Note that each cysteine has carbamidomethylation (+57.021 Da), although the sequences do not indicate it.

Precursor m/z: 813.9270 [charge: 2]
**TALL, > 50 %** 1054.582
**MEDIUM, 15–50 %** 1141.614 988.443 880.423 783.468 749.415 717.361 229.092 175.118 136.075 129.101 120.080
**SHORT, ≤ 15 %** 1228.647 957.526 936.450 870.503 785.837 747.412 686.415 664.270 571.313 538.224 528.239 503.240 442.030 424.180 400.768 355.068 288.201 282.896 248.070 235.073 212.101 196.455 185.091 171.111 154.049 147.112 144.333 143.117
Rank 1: GINNSSPSSPPTTVIR
Probability correct: 99%
Formula: C68H115N21O25; Theoretical neutral mass: 1625.8373 Da; Matched intensity: 50%; From protein: Mitochondrial antiviral-signaling protein (mavs, A0A671WAG9); Taxon: Sparus aurata; Precursor neutral mass: 1625.839 Da; Residues whose order the peaks leave open: G1-I2, P11-V14
Peak annotations: 1054.582 = y10, 783.468 = y7, 1141.614 = y11, 175.118 = y1, 229.092 = NN internal, 171.111 = b2, 143.117 = a2, 870.503 = y8, 1228.647 = y12, 957.526 = y9, 288.201 = y2, 686.415 = y6, 185.091 = SP internal, 571.313 = y11(2+)

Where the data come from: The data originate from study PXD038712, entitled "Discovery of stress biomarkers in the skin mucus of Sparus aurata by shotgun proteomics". Organism: Sparus aurata. Experimental condition: material: skin mucus; treatment: repeated net-handling. The digesting enzyme was trypsin. The mass spectrometer used for acquisition was Q Exactive.